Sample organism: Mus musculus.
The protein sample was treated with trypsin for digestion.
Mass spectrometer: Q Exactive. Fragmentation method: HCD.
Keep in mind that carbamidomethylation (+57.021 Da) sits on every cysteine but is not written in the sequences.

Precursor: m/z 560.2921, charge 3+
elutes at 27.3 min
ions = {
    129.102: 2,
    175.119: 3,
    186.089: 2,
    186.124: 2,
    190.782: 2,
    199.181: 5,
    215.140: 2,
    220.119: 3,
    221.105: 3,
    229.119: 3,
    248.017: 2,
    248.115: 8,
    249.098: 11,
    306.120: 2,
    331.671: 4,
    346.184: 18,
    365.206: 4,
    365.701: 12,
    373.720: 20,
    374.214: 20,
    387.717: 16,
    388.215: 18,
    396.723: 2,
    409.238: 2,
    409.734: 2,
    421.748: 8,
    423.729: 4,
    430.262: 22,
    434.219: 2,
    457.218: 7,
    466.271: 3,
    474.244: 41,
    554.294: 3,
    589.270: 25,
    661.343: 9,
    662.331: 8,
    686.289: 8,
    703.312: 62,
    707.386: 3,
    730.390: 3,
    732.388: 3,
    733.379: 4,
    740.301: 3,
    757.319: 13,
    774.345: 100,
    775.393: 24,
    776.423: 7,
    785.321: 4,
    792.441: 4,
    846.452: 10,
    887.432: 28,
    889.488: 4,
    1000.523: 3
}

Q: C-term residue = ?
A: It is arginine (R).

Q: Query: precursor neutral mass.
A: 1677.854 Da. Working: subtract the proton mass 1.00728 from the m/z, then multiply by 3.

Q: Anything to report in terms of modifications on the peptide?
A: No modifications to list.

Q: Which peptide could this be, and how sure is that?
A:
#1 QHGKVEIIANDQGNR	99%

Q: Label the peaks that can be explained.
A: 175.119 [y1], 186.089 [int. AN], 186.124 [int. GK], 229.119 [int. VE], 248.115 [b2-H2O], 249.098 [b2-NH3], 306.120 [b3-NH3], 331.671 [b6-NH3^2], 346.184 [y3], 387.717 [b7-H2O^2], 388.215 [b7-NH3^2], 396.723 [b7^2], 434.219 [b4-NH3], 457.218 [y4-NH3], 474.244 [y4], 554.294 [precursor-H2O^3], 589.270 [y5], 661.343 [b6-H2O], 662.331 [b6-NH3], 686.289 [y6-NH3], 703.312 [y6], 707.386 [y13^2], 757.319 [y7-NH3], 774.345 [y7], 792.441 [b7], 887.432 [y8], 1000.523 [y9]